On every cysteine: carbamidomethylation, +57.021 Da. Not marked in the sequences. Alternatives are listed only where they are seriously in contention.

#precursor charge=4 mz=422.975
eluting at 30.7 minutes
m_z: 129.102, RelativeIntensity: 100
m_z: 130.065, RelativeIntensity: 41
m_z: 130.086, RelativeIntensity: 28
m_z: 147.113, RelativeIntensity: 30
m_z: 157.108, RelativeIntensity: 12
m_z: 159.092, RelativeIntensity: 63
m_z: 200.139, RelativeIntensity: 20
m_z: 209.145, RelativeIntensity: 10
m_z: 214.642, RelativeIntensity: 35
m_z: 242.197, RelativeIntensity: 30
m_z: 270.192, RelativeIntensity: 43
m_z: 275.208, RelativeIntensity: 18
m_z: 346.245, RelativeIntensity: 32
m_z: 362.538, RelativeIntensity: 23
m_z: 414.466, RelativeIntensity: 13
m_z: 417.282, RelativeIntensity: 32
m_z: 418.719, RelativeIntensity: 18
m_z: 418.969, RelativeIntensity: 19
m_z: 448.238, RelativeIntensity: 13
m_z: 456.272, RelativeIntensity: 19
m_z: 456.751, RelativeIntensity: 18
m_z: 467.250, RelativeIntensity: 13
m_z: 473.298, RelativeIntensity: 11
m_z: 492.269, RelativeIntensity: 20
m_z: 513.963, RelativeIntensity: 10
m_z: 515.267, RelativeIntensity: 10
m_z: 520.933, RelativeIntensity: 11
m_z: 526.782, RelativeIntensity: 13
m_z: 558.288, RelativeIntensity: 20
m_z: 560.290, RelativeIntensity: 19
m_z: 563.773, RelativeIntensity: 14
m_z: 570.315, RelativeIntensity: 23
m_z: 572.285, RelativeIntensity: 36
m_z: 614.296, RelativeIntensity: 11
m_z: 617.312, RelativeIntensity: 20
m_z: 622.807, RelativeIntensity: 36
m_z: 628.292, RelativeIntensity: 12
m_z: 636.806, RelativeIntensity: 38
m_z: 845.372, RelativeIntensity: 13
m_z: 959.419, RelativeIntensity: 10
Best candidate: RIWNWRACEAAKK (very high)
Formula: C75H117N25O18S
Monoisotopic mass: 1687.8729 Da
Cleavages seen: 11 of 12
Measured neutral mass: 1687.871 Da
Residues whose order the peaks leave open: R1-I2
Identified fragments: y1-H2O at 129.102, y1-NH3 at 130.086, y1 at 147.113, Imm-W at 159.092, int. AK at 200.139, y4++ at 209.145, a2 at 242.197, b2 at 270.192, y2 at 275.208, y3 at 346.245, y4 at 417.282, parent-NH3++++ at 418.719, parent-NH3++++ M+1 at 418.969, b6-NH3++ at 448.238, b3 at 456.272, b6++ at 456.751, y8++ at 467.250, b7++ at 492.269, y9++ at 560.290, b8-NH3++ at 563.773, b4 at 570.315, b8++ at 572.285, y10++ at 617.312, b9-NH3++ at 628.292, b9++ at 636.806

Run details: The sample originates from Homo sapiens. Sample details: strain: U2OS; treatment: hydroxyurea; time: 24 h; extract: His10-SUMO-2 conjugate purification (denaturing). The sample was digested using trypsin. Fragmentation method: HCD.